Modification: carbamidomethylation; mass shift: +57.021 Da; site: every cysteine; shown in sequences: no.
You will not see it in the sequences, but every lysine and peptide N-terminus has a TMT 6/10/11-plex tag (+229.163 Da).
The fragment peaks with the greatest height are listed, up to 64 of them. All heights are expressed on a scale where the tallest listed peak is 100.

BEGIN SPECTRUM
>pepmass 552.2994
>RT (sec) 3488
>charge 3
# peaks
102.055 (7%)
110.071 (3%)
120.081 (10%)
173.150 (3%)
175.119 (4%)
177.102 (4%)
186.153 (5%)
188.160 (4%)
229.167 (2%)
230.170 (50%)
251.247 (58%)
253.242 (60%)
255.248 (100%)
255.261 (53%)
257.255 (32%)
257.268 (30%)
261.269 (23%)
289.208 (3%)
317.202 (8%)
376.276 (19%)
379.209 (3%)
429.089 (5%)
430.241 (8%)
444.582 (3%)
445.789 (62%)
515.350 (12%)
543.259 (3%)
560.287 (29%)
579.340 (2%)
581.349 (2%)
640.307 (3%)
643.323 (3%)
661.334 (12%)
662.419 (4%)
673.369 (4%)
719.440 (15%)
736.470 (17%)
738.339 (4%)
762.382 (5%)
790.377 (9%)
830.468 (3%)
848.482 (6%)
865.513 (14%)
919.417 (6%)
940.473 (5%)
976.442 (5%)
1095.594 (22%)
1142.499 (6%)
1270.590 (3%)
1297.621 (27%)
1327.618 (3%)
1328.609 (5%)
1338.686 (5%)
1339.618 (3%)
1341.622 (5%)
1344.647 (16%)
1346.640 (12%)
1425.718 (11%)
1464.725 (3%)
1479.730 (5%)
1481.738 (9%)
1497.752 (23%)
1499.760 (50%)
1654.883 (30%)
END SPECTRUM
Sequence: SQDTEEGFRK [near certain, 99%]
PTMs: only the fixed ones; Elemental formula: C65[13C]8H117N17[15N]2O24; Error: +2.2 ppm; Cleavages seen: 7 of 9
Assignments: y1 at 376.276, y4 at 736.470, y5 at 865.513, y7 at 1095.594, y9 at 1338.686, b1 at 317.202, b3 at 560.287, b4 at 661.334, b5 at 790.377, b6 at 919.417, b7 at 976.442, b9^2+ at 640.307, y2-NH3 at 515.350, y3-NH3 at 662.419, y4-NH3 at 719.440, y5-NH3 at 848.482, b3-NH3 at 543.259, b4-H2O at 643.323, a1 at 289.208, a5 at 762.382, prec at 1654.883, immonium E at 102.055, immonium F at 120.081, tag ion at 230.170

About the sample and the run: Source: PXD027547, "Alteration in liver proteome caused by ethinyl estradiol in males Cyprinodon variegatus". The sample analysed here came from Cyprinodon variegatus. Sample conditions: run type: fraction series; material: liver; sex: male; TMT mix: 5 ethinyl estradiol 100 ng/L pools and 5 solvent control (DMSO) pools; time: 7 days exposure. Protease: trypsin. What were the spectra measured on? LTQ Orbitrap Elite.